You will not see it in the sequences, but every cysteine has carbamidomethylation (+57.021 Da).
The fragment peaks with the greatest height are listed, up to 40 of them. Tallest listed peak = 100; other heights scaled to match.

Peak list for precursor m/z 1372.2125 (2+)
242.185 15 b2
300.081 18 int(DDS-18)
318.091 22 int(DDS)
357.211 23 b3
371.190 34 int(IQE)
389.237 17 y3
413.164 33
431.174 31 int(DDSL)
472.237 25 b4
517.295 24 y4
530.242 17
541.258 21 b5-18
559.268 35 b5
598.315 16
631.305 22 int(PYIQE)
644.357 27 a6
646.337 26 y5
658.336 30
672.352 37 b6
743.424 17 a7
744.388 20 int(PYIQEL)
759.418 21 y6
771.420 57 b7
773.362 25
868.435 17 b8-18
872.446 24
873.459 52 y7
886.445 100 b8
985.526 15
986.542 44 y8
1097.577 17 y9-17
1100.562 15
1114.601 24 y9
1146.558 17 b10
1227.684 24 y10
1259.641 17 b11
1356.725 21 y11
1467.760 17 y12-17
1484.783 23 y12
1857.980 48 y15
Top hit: IKDDSLVDPYIQELQLNLEQIEK - confident
Formula: C122H199N29O42
Calculated monoisotopic mass: 2742.4327 Da
Precursor mass error: -8.1 ppm
Protein's organism: Flavobacterium johnsoniae
Observed mass: 2742.410 Da
Residues whose order the peaks leave open: I1-K2, P9-Y10, I21-K23

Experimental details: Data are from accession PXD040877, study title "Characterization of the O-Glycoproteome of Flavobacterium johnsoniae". The sample analysed here came from Flavobacterium johnsoniae UW101. Sample conditions: strain: UW101; material: soluble fraction; extract: SDS-PAGE gel bands, trypsin digest. Enzyme: trypsin. These spectra were measured on Orbitrap Fusion Lumos.